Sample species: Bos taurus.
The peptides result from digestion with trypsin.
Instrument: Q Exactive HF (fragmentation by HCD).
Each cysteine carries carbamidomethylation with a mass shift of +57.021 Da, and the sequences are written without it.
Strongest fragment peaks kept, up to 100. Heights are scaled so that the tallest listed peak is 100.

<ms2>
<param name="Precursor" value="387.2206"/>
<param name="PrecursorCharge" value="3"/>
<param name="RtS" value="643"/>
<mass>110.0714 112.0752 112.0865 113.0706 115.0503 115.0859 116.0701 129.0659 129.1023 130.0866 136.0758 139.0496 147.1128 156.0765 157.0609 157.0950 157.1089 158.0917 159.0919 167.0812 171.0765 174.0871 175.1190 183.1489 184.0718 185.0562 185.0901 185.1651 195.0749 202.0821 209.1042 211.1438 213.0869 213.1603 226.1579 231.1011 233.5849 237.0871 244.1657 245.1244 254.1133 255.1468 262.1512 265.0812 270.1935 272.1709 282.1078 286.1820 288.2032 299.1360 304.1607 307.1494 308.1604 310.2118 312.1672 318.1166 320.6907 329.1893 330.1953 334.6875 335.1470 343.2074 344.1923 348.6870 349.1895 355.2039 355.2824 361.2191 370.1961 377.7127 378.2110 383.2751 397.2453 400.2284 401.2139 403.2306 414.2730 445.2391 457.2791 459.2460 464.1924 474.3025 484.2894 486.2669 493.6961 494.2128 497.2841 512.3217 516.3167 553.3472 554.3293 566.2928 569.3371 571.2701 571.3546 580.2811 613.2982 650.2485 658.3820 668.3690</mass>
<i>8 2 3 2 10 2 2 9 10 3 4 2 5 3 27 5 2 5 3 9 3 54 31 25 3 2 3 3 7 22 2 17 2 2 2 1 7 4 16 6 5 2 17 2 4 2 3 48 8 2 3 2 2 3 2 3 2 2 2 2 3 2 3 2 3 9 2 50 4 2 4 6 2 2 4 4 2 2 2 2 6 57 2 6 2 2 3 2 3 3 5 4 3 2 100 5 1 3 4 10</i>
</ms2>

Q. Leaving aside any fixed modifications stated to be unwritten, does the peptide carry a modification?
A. No modifications to list.

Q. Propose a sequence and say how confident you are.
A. KPEYAPISVR (confidence 95%); or KPEYAPIVSR (confidence 5%)

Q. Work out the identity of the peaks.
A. 571.3546 -> y5, 474.3025 -> y4, 361.2191 -> y3, 286.1820 -> y5++, 175.1190 -> y1, 183.1489 -> int(PI-CO), 211.1438 -> int(PI), 355.2039 -> b3, 158.0917 -> y1-NH3, 554.3293 -> y5-NH3, 403.2306 -> y7++, 136.0758 -> imm(Y), 112.0865 -> imm(R-NH3), 344.1923 -> y3-NH3, 553.3472 -> y5-H2O, 400.2284 -> b7++, 226.1579 -> b2, 457.2791 -> y4-NH3, 459.2460 -> y8-NH3++, 343.2074 -> y3-H2O, 397.2453 -> int(PISV), 157.1089 -> y1-H2O

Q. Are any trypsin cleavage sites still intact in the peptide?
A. No.

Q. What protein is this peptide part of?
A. EPM2A interacting protein 1 (EPM2AIP1, A0AAA9T2N9), residues 496 to 505.

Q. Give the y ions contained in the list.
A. y1, y3, y4, y5 and y7.

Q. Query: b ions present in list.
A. b2, b3 and b7.